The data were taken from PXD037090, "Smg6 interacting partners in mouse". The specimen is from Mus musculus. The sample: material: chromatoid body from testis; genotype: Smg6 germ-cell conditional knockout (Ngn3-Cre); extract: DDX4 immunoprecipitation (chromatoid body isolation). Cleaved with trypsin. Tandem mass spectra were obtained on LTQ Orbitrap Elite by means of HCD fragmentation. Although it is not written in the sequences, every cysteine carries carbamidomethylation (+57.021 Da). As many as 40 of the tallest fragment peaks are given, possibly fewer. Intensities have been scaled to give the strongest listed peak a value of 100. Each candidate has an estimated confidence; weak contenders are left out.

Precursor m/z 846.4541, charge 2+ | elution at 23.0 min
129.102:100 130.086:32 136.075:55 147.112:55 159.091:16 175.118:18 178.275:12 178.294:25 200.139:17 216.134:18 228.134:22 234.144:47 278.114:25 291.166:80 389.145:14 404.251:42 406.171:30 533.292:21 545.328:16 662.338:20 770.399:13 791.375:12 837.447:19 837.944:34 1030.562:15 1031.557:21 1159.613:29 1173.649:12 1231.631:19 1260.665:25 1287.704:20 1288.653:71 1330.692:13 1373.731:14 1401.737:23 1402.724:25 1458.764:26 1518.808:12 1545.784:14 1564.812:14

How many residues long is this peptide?
The peptide has 14 residues.

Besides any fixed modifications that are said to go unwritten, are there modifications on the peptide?
No modifications to list.

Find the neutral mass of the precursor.
With 1.00728 as the proton mass, (m/z − 1.00728) × 2 = 1690.894 Da.

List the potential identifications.
1. YNQILRIEEELGSK 0.99

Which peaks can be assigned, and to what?
147.11 [y1] | 234.14 [y2] | 291.17 [y3] | 404.25 [y4] | 533.29 [y5] | 662.34 [y6] | 791.38 [y7] | 1173.65 [y10] | 278.11 [b2] | 406.17 [b3] | 1030.56 [b8] | 1159.61 [b9] | 1288.65 [b10] | 1401.74 [b11] | 1458.76 [b12] | 1545.78 [b13] | 129.10 [y1-H2O] | 130.09 [y1-NH3] | 216.13 [y2-H2O] | 389.15 [b3-NH3] | 1260.67 [a10] | 837.45 [prec-H2O 2+] | 837.94 [prec-NH3 2+] | 136.08 [immonium Y]

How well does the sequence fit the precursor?
Error in ppm: +2.7 (calculated m/z 846.4518).

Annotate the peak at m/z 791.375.
At m/z 791.375 the ion is y7, which denotes the last 7 residues (EEELGSK), charge 1+.